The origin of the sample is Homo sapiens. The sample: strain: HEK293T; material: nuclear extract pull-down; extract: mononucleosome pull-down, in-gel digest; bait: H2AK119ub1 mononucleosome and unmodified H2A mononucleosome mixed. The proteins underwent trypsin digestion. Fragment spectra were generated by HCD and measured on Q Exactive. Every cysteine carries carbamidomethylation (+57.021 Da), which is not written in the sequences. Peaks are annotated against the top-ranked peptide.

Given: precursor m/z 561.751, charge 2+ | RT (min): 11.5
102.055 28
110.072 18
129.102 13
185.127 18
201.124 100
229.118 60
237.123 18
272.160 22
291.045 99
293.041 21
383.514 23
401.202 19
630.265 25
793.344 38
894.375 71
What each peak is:
  185.127 y1 +R[Label:13C(6)15N(4)]
  272.160 y2 +S
  401.202 y3 +E
  630.265 y5 +ND
  793.344 y6 +Y
  894.375 y7 +T
  229.118 b2 +VE
  201.124 a2
  102.055 immonium E
Proposed peptide: VETYNDESR[Label:13C(6)15N(4)] (99%)
Formula: C39[13C]6H69N9[15N]4O20
Bond coverage: 6 of 8
Protein: Replication protein A 70 kDa DNA-binding subunit (RPA1, P27694)
Residues: 578-586
Observed mass: 1121.487 Da
Stretches of unproven order: V1-E2, N5-D6